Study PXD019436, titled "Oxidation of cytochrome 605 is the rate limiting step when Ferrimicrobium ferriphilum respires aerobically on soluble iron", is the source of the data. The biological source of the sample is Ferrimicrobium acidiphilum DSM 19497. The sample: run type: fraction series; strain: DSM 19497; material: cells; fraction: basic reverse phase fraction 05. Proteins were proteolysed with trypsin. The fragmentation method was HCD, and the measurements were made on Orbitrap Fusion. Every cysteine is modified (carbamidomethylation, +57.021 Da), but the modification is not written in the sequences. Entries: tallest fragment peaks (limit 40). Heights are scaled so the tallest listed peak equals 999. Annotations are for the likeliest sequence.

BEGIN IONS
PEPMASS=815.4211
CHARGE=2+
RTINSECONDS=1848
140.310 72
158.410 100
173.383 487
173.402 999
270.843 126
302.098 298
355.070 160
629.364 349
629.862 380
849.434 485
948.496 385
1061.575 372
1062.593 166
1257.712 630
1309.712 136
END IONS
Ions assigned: [(849.434, "y9"), (948.496, "y10 +V"), (1061.575, "y11 +L"), (1257.712, "y13 +PV"), (629.364, "y13^2"), (302.098, "b3 +DEG"), (629.862, "y13^2 13C")]
Leading candidate: DEGAPVLVATTDGVGTK
Confidence: probable
Mods: none
Monoisotopic mass: 1628.8257 Da
Share of listed intensity explained: 56%
Bond coverage: 5 of 16
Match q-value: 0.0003
Species: Ferrimicrobium acidiphilum
Cleavage: one end was not made by the enzyme